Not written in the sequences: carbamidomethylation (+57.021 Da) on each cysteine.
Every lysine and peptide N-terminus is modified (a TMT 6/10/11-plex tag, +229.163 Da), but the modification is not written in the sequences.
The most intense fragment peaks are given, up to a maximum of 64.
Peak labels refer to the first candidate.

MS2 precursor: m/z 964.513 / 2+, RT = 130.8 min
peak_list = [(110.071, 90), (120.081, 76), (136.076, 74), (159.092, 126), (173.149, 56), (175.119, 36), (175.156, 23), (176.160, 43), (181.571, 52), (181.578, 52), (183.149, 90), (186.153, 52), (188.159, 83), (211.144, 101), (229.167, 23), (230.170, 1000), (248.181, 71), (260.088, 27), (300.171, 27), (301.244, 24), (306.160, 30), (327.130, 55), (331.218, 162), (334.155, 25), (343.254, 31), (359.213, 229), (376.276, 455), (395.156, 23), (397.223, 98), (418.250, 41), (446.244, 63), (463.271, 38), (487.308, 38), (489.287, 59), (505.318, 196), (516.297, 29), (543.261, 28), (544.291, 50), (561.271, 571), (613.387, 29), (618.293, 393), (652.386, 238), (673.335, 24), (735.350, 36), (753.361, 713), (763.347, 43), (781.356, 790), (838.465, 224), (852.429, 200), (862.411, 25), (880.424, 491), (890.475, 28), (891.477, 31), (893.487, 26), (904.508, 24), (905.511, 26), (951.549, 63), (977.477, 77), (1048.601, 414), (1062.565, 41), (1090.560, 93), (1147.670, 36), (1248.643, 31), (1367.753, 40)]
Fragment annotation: imm(F) (120.081); imm(Y) (136.076); imm(W) (159.092); PL-CO internal (183.149); PL internal (211.144); cleaved tag (230.170); SDG internal (260.088); LW internal (300.171); WF-CO internal (306.160); a(1) (331.218); WF internal (334.155); b(1) (359.213); y(1) (376.276); PLW internal (397.223); a(2) (418.250); b(2) (446.244); y(2)-H2O (487.308); y(2) (505.318); y(6)-NH3^2 (516.297); b(3)-H2O (543.261); PLWF internal (544.291); b(3) (561.271); b(4) (618.293); y(3) (652.386); PLWFE internal (673.335); a(5) (753.361); b(5)-H2O (763.347); b(5) (781.356); y(4) (838.465); a(6) (852.429); b(6)-H2O (862.411); b(6) (880.424); y(5) (951.549); b(7) (977.477); y(6) (1048.601); a(8) (1062.565); b(8) (1090.560); y(7) (1147.670); y(9) (1367.753)
Possible peptides:
  ESDGYVPLWFEK | 0.99
Theoretical neutral mass: 1927.0133 Da
Share of listed intensity explained: 88%
Backbone bonds with an ion: 11 of 11
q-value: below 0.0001
Species: Mus musculus
Measured neutral mass: 1927.011 Da

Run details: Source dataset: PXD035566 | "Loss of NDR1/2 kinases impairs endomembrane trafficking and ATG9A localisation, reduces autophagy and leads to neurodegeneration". Organism(s): Mus musculus. The sample: strain: C57BL/6J background; material: hippocampus; time: postnatal day 20; extract: total proteome (phospho-enrichment flow-through), high-pH reversed-phase fraction; tmt mix: 5 control and 5 Ndr1/2 double knockout hippocampi; fraction: high-pH fraction 4. Proteolysis: trypsin. Tandem mass spectra were obtained on Orbitrap Eclipse by means of HCD fragmentation.